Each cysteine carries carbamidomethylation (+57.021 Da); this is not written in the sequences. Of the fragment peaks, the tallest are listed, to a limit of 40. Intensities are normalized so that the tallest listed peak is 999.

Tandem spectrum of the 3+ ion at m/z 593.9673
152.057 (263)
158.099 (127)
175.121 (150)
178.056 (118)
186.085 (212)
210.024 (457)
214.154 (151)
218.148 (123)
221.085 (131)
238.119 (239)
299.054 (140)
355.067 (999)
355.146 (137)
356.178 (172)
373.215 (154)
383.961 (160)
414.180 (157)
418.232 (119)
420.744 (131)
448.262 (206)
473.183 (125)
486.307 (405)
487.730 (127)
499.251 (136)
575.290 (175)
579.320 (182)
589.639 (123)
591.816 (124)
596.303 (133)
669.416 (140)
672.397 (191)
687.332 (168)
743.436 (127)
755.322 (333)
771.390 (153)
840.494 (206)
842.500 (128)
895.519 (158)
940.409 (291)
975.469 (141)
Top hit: ARGEPEDAGGPASVLTPR
Reliability: probable, 90%
Modified residues: none
Elemental formula: C74H122N24O27
Calculated monoisotopic mass: 1778.8911 Da
Error: -6.2 ppm
Explained intensity: 30%
Cleavages seen: 8 of 17
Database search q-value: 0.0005
Protein match: Chloroplast RNase J variant 1 (RNJ1, B2YFW5)
Species: Chlamydomonas reinhardtii
Precursor neutral mass: 1778.880 Da
Peak identities:
152.057 (263) unassigned
158.099 (127) unassigned
175.121 (150) y1
178.056 (118) unassigned
186.085 (212) internal-AGG
210.024 (457) unassigned
214.154 (151) unassigned
218.148 (123) unassigned
221.085 (131) unassigned
238.119 (239) unassigned
299.054 (140) unassigned
355.067 (999) unassigned
355.146 (137) unassigned
356.178 (172) unassigned
373.215 (154) y3
383.961 (160) unassigned
414.180 (157) unassigned
418.232 (119) unassigned
420.744 (131) y8²⁺
448.262 (206) unassigned
473.183 (125) unassigned
486.307 (405) y4
487.730 (127) unassigned
499.251 (136) y15³⁺
575.290 (175) unassigned
579.320 (182) unassigned
589.639 (123) unassigned
591.816 (124) unassigned
596.303 (133) unassigned
669.416 (140) unassigned
672.397 (191) y6
687.332 (168) unassigned
743.436 (127) y7
755.322 (333) b7
771.390 (153) unassigned
840.494 (206) y8
842.500 (128) unassigned
895.519 (158) unassigned
940.409 (291) b10
975.469 (141) unassigned

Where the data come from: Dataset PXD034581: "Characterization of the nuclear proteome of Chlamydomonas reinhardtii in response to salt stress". Origin (species): Chlamydomonas reinhardtii. Sample conditions: strain: CC-503 cw92 mt+; material: cells; extract: nuclear proteins; medium: TAP medium; time: 24 h. The protease here was trypsin. Run on maXis.